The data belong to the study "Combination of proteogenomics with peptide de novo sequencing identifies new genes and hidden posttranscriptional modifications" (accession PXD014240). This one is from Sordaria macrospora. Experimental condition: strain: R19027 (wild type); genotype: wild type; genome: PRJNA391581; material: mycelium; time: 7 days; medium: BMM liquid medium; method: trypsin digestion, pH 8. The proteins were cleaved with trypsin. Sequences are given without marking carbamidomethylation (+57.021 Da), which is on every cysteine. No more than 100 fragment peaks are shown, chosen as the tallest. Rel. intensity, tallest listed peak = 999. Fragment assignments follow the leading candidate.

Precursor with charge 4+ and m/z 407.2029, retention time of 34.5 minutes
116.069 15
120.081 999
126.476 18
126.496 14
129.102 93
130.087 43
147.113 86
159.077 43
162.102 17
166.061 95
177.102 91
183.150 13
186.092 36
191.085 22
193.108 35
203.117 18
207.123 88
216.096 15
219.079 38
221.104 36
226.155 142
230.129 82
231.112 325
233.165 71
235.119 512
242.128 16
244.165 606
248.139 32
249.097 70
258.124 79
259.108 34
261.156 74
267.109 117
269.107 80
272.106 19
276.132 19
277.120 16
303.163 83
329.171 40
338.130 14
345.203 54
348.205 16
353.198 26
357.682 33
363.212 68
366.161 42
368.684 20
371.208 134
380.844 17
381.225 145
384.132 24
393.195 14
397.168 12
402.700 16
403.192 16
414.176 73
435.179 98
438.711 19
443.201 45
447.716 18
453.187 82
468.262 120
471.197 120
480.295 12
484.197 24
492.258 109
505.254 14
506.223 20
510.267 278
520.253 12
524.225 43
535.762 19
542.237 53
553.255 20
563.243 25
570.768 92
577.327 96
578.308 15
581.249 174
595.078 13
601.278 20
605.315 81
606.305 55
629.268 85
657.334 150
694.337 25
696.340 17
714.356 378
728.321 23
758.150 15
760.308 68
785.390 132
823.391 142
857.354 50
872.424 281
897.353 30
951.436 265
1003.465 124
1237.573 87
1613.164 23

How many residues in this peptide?
14 residues.

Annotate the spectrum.
147.113 y(1) | 244.165 y(2) | 381.225 y(3) | 510.267 y(4) | 657.334 y(5) | 329.171 y(5)++ | 714.356 y(6) | 357.682 y(6)++ | 785.390 y(7) | 393.195 y(7)++ | 872.424 y(8) | 1003.465 y(9) | 570.768 y(10)++ | 380.844 y(10)+++ | 1237.573 y(11) | 276.132 b(2) | 129.102 y(1)-H2O | 130.087 y(1)-NH3 | 226.155 y(2)-H2O | 363.212 y(3)-H2O | 492.258 y(4)-H2O | 696.340 y(6)-H2O | 258.124 b(2)-H2O | 259.108 b(2)-NH3 | 371.208 b(3)-H2O | 468.262 b(4)-H2O | 605.315 b(5)-H2O | 606.305 b(5)-NH3 | 303.163 b(5)-H2O++ | 368.684 b(6)-H2O++ | 823.391 b(7)-H2O | 447.716 b(8)-H2O++ | 248.139 a(2) | 402.700 prec-H2O++++ | 159.077 internal SA | 191.085 internal MS-CO | 207.123 internal PH-CO | 216.096 internal SAG | 219.079 internal MS | 235.119 internal PH | 249.097 internal EH-H2O | 267.109 internal EH | 269.107 internal HM | 277.120 internal FE | 348.205 internal LPH | 366.161 internal PHM | 414.176 internal FEH | 453.187 internal PHMS | 471.197 internal GFEH | 524.225 internal PHMSA | 581.249 internal PHMSAG | 120.081 immonium F

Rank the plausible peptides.
QFLPHMSAGFEHPK - 0.99

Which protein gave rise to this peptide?
PABS domain-containing protein (SMACR_06606, A0A8S8ZQ55), residues 128 to 141.

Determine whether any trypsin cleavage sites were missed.
No missed cleavages.